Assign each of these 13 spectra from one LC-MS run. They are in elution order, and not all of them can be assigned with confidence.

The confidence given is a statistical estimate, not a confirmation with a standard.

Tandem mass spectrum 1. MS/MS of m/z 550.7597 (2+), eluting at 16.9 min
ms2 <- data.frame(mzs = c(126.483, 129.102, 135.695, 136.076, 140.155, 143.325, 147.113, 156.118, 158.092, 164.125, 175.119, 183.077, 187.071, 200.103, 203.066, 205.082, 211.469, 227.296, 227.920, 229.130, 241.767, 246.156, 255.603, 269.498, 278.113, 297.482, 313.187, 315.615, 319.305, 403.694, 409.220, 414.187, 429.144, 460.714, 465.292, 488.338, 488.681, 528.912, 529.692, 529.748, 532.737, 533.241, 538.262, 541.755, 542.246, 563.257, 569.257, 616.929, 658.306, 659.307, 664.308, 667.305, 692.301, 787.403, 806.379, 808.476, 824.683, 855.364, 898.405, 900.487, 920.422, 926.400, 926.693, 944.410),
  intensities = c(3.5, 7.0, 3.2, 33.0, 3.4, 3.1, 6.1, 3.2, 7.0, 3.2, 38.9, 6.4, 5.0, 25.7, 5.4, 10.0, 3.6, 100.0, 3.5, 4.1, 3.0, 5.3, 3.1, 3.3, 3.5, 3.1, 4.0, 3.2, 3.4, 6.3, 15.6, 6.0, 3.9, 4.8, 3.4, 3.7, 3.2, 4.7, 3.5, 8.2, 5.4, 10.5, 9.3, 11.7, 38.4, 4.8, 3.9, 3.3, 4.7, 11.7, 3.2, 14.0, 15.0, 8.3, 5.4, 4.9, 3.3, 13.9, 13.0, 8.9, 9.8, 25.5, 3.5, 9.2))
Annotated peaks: y1 (175.119); y2 (246.156); y3 (409.220); y4 (538.262); y5 (667.305); b2 (278.113); b4 (563.257); b5 (692.301); b6 (855.364); b7 (926.400); y1-NH3 (158.092); y2-NH3 (229.130); y6-NH3 (806.379); y6-NH3²⁺ (403.694); y7-NH3 (920.422); y7-NH3²⁺ (460.714); a5 (664.308); a7 (898.405); precursor-H2O²⁺ (541.755); precursor-NH3²⁺ (542.246); imm. Y (136.076)
Peptide: YNREEYAR, 0.99

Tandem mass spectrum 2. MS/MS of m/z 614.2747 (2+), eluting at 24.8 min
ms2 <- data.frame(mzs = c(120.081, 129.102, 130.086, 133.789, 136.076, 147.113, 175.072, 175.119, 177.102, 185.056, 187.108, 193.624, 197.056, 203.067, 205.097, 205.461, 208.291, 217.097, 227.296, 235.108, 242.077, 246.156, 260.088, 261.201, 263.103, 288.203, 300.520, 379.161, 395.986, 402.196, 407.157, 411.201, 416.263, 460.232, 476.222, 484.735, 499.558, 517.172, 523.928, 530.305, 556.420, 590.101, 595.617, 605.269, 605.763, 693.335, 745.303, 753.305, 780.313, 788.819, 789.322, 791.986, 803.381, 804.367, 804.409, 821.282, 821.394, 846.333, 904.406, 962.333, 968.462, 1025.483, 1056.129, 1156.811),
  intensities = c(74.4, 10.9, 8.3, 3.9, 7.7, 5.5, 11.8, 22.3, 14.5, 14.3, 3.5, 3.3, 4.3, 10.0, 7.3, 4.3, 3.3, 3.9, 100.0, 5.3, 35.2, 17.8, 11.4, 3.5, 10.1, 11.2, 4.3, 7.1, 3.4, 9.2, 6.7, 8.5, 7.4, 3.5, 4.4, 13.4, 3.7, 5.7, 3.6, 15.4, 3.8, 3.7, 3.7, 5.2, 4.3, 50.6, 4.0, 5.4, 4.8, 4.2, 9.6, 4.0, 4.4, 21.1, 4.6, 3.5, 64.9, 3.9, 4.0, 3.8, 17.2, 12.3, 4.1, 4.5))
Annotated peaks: y1 (175.119); y2 (288.203); y3 (416.263); y4 (530.305); y5 (693.335); y6 (821.394); y6²⁺ (411.201); y7 (968.462); y7²⁺ (484.735); y8 (1025.483); b2 (203.067); b3 (260.088); b4 (407.157); y6-NH3 (804.367); y7-NH3²⁺ (476.222); b2-H2O (185.056); b3-H2O (242.077); a2 (175.072); a4 (379.161); precursor-H2O²⁺ (605.269); precursor-NH3²⁺ (605.763); int GF-CO (177.102); int GF (205.097); imm. F (120.081)
Peptide: DSGFQM(diox)NQLR, 0.90

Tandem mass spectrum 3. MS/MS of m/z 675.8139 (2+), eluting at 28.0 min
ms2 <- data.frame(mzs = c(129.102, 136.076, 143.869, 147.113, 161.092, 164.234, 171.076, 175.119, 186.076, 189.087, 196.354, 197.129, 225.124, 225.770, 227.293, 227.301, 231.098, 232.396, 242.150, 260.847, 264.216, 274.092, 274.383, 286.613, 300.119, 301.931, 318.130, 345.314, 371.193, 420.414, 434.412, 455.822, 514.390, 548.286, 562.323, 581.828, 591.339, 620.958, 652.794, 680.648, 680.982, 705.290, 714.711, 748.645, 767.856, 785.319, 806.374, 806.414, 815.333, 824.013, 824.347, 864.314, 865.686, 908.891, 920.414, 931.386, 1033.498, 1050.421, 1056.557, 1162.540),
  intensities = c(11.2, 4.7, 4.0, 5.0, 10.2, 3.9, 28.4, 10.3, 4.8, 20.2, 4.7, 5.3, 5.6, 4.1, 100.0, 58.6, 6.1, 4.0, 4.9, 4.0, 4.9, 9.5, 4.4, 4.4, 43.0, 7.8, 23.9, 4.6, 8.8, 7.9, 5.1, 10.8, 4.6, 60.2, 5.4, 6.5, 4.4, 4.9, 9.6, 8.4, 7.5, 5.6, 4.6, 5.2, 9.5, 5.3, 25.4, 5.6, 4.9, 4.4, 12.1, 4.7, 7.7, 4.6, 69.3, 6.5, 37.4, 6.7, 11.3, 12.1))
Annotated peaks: y1 (175.119); y4 (548.286); y6 (806.374); y7 (920.414); y8 (1033.498); y9 (1162.540); b2 (189.087); b3 (318.130); b2-H2O (171.076); b3-H2O (300.119); a2 (161.092); int TE (231.098)
Peptide: STELNEEP(ox)LM(ox)R, 0.75

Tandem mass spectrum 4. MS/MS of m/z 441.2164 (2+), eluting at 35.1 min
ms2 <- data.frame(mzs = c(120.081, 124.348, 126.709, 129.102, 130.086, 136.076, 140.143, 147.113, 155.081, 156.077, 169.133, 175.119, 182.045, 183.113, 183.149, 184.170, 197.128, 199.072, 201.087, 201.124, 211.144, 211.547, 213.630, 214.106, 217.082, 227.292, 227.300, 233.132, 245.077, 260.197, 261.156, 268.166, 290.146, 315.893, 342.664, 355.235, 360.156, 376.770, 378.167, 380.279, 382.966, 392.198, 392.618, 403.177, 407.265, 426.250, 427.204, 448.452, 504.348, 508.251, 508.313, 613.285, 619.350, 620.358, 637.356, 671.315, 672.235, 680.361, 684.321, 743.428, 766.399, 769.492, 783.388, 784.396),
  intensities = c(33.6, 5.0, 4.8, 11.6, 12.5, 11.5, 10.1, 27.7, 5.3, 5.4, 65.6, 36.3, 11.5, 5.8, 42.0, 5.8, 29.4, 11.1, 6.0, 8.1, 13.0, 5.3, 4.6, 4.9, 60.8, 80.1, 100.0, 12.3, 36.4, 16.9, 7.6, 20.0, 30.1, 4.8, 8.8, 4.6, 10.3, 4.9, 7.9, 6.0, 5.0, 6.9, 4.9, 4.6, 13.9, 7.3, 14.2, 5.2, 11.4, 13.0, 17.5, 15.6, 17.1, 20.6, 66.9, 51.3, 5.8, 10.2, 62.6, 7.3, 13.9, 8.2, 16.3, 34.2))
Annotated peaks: y1 (147.113); y2 (260.197); y3 (407.265); y4 (508.313); y5 (637.356); y6 (766.399); b2 (245.077); y1-H2O (129.102); y1-NH3 (130.086); y5-H2O (619.350); a2 (217.082); int ETF-H2O (360.156); int ETF (378.167); imm. F (120.081)
Peptide: DEETFLK, 0.65; or DEEFTLK, 0.35

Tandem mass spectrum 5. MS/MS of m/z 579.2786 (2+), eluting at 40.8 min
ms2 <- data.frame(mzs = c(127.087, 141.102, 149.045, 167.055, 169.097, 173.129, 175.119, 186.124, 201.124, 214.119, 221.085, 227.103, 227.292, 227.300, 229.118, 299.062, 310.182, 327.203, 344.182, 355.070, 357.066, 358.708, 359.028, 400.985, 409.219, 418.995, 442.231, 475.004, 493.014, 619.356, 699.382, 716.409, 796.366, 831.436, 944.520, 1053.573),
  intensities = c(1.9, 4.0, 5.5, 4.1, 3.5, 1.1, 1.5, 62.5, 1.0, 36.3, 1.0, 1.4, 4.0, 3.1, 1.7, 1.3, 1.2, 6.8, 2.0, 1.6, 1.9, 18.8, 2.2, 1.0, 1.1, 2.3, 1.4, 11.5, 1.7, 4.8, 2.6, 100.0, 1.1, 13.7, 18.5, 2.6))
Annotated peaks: y3 (344.182); b2 (201.124); y2-H2O (229.118); b7-H2O (796.366); a2 (173.129)
Peptide: SLM(ox)DHTIPEV, 0.35

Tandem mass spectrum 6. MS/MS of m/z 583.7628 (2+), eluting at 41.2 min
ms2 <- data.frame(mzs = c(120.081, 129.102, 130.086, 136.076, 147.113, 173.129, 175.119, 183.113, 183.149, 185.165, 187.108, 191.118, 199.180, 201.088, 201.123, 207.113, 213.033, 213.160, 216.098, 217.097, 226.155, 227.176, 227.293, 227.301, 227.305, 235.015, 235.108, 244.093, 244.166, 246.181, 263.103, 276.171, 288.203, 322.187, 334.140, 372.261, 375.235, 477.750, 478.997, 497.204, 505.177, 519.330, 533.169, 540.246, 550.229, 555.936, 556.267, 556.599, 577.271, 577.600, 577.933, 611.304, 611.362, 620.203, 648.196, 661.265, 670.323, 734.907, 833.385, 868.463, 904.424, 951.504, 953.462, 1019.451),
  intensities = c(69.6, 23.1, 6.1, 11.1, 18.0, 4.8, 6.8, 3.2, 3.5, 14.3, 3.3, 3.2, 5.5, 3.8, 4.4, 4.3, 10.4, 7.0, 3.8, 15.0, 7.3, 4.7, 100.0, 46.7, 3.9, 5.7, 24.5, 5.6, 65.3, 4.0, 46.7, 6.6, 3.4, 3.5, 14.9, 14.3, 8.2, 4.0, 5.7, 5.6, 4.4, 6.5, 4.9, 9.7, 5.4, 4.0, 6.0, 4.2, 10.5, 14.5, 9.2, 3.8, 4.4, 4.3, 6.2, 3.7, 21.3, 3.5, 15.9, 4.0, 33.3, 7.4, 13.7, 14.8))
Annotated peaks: y1 (147.113); y2 (244.166); y3 (372.261); y4 (519.330); y5 (670.323); y6 (833.385); y7 (904.424); y8 (1019.451); b2 (263.103); b3 (334.140); b4 (497.204); b5 (648.196); y1-H2O (129.102); y1-NH3 (130.086); y2-H2O (226.155); a2 (235.108); a5 (620.203); int FK (276.171); int AYC(triox)F (533.169); imm. F (120.081); imm. Y (136.076)
Peptide: FDAYC(triox)FKPK, 0.90

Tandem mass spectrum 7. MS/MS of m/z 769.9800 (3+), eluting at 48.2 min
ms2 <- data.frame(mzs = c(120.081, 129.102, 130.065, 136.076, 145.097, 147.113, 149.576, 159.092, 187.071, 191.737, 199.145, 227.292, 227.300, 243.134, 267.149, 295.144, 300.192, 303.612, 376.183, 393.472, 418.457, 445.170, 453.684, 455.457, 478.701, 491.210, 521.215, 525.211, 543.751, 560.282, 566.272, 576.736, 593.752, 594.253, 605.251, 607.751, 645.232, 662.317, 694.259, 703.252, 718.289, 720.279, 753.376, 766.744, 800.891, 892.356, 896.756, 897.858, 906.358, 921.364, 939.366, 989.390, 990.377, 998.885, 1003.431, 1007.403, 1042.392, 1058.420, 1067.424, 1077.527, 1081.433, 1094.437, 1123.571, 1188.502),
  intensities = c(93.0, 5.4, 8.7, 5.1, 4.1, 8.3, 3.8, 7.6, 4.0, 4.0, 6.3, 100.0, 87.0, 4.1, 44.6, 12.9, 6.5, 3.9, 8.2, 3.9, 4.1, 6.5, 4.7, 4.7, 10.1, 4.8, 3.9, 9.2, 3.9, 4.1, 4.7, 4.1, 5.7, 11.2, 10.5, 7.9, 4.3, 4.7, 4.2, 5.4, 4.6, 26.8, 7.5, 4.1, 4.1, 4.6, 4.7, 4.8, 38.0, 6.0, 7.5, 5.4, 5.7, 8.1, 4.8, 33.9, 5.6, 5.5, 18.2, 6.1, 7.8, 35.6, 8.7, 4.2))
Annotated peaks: y1 (147.113); y3 (376.183); y4 (491.210); y5 (605.251); y6 (720.279); y7 (906.358); y7²⁺ (453.684); y8 (1007.403); y9 (1094.437); b2 (295.144); b8 (939.366); b9 (1067.424); b10²⁺ (607.751); y1-H2O (129.102); y6-NH3 (703.252); y7-NH3²⁺ (445.170); y8-H2O (989.390); y8-NH3 (990.377); y17-NH3²⁺ (998.885); b6-NH3 (718.289); b8-H2O (921.364); b9-CH4SO (1003.431); b9-H2O²⁺ (525.211); a2 (267.149); imm. F (120.081); imm. W (159.092)
Peptide: FFTSHN(deam)GM(ox)QFSTWDNDNDK, 0.90

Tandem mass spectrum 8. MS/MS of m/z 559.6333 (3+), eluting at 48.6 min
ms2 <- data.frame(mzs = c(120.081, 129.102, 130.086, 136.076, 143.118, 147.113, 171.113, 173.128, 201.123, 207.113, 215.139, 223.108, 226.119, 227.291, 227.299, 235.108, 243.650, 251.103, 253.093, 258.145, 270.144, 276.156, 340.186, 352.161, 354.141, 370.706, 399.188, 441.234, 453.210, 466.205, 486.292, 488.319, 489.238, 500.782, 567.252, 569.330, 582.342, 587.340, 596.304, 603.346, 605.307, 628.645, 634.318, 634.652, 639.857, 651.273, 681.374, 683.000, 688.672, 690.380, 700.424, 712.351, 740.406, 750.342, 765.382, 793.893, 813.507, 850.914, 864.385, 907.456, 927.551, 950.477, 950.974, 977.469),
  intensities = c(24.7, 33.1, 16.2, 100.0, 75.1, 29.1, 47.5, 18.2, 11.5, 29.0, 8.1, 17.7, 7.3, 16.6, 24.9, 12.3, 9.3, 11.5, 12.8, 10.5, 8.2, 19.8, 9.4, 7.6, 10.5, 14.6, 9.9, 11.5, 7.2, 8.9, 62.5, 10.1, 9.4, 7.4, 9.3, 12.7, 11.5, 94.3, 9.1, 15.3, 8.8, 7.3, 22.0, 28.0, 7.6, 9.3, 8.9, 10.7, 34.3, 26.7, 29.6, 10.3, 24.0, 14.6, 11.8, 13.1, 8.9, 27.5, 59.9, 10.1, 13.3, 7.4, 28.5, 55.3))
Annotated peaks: y1 (147.113); y2 (276.156); b6 (587.340); b10²⁺ (500.782); y1-H2O (129.102); y1-NH3 (130.086); y2-H2O (258.145); b6-H2O (569.330); imm. F (120.081)
Peptide: AITSTLADVKH(ox)TFEK, 0.25

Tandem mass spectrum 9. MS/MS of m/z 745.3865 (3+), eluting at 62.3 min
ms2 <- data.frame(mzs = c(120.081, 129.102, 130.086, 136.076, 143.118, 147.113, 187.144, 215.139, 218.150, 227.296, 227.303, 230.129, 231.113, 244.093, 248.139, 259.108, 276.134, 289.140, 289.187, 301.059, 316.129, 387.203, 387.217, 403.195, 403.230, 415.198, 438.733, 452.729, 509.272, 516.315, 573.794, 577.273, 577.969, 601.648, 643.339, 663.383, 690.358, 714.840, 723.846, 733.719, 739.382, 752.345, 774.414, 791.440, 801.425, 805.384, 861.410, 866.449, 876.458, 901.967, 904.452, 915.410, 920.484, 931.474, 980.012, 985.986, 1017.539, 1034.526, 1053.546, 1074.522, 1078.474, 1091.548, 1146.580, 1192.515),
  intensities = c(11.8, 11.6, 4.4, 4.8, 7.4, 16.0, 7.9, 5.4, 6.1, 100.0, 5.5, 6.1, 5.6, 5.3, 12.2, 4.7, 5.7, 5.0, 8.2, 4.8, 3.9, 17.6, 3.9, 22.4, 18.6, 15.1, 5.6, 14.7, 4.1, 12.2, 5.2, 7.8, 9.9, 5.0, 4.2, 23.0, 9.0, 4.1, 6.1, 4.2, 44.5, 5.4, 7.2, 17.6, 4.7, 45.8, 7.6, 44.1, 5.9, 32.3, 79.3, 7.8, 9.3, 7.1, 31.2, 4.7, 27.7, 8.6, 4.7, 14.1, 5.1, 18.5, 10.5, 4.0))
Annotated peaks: y1 (147.113); y8 (931.474); y15²⁺ (866.449); y16²⁺ (901.967); y18²⁺ (980.012); y19²⁺ (1053.546); b2 (276.134); y1-H2O (129.102); y1-NH3 (130.086); b2-NH3 (259.108); b3-NH3 (316.129); b4-NH3 (415.198); b12-H2O²⁺ (643.339); b18-H2O²⁺ (985.986); a2 (248.139); precursor-H2O³⁺ (739.382); imm. F (120.081)
Peptide: QFGVAPFTIARN(deam)ADQEELVK, 0.70; or QFGVAPFTIARNADQ(deam)EELVK, 0.15

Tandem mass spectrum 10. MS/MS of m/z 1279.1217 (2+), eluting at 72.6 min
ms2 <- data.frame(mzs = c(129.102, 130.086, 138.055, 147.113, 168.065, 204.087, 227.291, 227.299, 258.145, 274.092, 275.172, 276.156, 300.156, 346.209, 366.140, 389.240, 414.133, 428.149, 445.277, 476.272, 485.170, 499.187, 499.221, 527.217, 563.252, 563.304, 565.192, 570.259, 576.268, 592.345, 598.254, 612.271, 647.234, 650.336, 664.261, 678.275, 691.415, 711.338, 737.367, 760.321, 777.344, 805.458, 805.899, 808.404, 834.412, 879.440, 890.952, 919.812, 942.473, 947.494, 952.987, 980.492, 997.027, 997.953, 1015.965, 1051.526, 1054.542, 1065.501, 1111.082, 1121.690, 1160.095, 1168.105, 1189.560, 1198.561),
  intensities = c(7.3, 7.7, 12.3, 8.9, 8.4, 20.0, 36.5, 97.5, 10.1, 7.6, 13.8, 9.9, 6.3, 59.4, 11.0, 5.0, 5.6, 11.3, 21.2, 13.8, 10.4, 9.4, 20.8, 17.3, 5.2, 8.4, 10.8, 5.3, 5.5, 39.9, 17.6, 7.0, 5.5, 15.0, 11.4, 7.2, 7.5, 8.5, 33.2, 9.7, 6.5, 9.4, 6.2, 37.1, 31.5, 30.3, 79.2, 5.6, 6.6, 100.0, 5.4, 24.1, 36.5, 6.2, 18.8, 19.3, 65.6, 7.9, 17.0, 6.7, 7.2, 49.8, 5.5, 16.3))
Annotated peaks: y1 (147.113); y2 (275.172); y3 (346.209); y4 (445.277); y5 (592.345); y6 (691.415); y7 (805.458); y14²⁺ (805.899); y15²⁺ (834.412); y16²⁺ (890.952); y17²⁺ (947.494); y18²⁺ (997.027); y19²⁺ (1054.542); y20²⁺ (1111.082); y21²⁺ (1168.105); b5 (565.192); b6 (664.261); b7 (777.344); y1-H2O (129.102); y1-NH3 (130.086); y2-NH3 (258.145); b6-NH3 (647.234); b7-NH3 (760.321)
Peptide: AC(triox)NLDVILGFDGSRDQNVFVAQK, 0.85

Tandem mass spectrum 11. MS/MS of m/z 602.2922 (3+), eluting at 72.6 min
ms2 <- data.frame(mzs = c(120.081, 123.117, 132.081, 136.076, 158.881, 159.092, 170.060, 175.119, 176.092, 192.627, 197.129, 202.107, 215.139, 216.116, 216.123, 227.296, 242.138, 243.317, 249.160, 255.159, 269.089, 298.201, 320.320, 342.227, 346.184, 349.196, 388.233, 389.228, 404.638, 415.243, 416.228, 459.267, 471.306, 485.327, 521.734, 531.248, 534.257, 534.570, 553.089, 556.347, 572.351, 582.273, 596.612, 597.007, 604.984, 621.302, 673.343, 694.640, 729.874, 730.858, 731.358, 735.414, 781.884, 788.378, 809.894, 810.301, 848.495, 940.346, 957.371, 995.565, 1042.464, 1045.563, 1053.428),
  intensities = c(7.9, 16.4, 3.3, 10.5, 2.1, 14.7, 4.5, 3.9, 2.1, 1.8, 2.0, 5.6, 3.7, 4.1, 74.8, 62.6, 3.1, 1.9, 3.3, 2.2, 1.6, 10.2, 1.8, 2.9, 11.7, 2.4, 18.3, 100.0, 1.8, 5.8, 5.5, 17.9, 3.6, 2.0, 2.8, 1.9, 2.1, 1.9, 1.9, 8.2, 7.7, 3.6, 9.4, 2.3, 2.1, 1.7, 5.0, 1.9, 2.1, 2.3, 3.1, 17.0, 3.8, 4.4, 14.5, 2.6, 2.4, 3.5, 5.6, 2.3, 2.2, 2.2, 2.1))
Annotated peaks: y1 (175.119); y3 (346.184); y4 (459.267); y5 (572.351); y6 (735.414); y7 (848.495); y8 (995.565); y11²⁺ (673.343); y12²⁺ (730.858); y14²⁺ (809.894); b7 (810.301); b8 (957.371); b8-NH3 (940.346); b9-NH3 (1053.428); precursor-NH3³⁺ (596.612); imm. F (120.081); imm. Y (136.076); imm. W (159.092); y12²⁺ M+1 (731.358)
Peptide: WGTDEAQFIYILGNR with a sodium ion in place of a proton (+21.982 Da) (unlocalised), 0.90

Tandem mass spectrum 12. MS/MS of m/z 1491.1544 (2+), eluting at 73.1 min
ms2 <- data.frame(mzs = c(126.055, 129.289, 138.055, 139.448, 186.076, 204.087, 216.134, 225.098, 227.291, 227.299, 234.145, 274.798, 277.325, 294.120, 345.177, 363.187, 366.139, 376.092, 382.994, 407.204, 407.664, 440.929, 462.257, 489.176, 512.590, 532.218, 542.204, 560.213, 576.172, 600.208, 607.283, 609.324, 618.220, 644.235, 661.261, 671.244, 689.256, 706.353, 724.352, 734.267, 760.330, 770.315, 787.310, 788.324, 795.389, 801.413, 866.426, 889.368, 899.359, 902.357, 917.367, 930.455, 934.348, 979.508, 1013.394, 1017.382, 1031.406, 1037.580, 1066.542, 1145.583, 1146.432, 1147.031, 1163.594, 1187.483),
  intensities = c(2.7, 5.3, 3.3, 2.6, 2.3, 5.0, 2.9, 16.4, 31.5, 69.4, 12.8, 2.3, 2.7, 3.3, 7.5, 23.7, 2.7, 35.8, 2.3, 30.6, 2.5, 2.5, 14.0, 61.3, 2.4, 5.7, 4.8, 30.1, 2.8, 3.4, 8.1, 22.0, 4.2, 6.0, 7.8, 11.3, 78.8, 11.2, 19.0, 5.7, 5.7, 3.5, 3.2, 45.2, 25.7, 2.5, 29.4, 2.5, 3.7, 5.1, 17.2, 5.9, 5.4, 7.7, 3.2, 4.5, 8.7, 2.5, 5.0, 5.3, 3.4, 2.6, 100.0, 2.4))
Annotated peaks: y2 (234.145); y3 (363.187); y4 (462.257); y5 (609.324); y6 (724.352); y7 (795.389); y8 (866.426); y9 (979.508); y10 (1066.542); y11 (1163.594); y21²⁺ (1147.031); b2 (225.098); b3 (376.092); b4 (489.176); b5 (560.213); b6 (689.256); b7 (788.324); b8 (917.367); b9 (1031.406); b10 (1146.432); y2-H2O (216.134); y3-H2O (345.177); y11-H2O (1145.583); b5-H2O (542.204); b6-H2O (671.244); b7-H2O (770.315); b8-H2O (899.359); b9-H2O (1013.394); a5 (532.218); a6 (661.261); a7 (760.330); a8 (889.368)
Peptide: SHC(triox)IAEVENDEM(ox)PADLPSLAADFVESK, 0.90

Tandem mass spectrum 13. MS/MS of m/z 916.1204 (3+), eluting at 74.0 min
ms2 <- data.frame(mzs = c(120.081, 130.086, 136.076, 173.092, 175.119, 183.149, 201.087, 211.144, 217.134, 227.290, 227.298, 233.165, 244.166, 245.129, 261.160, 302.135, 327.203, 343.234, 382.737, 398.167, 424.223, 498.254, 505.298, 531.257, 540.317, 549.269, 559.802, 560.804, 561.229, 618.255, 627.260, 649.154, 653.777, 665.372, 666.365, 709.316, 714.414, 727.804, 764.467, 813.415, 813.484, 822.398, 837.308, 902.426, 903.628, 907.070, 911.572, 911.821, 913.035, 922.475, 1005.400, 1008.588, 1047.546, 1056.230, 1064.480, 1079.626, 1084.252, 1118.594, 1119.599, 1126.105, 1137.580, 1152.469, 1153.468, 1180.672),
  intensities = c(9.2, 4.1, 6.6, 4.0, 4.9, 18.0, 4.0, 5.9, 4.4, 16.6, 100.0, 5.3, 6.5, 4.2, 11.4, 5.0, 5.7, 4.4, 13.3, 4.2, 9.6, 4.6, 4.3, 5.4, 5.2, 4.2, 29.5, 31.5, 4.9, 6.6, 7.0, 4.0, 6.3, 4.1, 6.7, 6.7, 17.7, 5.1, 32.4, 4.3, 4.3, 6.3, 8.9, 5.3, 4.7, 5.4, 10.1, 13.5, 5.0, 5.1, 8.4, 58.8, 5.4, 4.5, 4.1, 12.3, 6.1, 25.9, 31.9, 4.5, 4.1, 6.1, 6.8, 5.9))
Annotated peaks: y3 (343.234); y8 (764.467); y8²⁺ (382.737); y10 (1008.588); y11 (1079.626); y11²⁺ (540.317); y12 (1180.672); b5 (398.167); b6 (561.229); b8 (837.308); b10 (1005.400); b11 (1152.469); y1-NH3 (130.086); int TAE (302.135); imm. F (120.081); imm. Y (136.076); b11 M+1 (1153.468)
Peptide: N(deam)GGPAYEM(ox)PAFTAELTAPFPPVGAPVK, 0.85

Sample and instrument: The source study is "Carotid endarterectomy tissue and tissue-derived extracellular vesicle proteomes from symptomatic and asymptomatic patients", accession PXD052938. Sample origin: Homo sapiens. Enzymatic digestion was performed using trypsin. MS2 spectra: HCD, acquired on Orbitrap Exploris 480.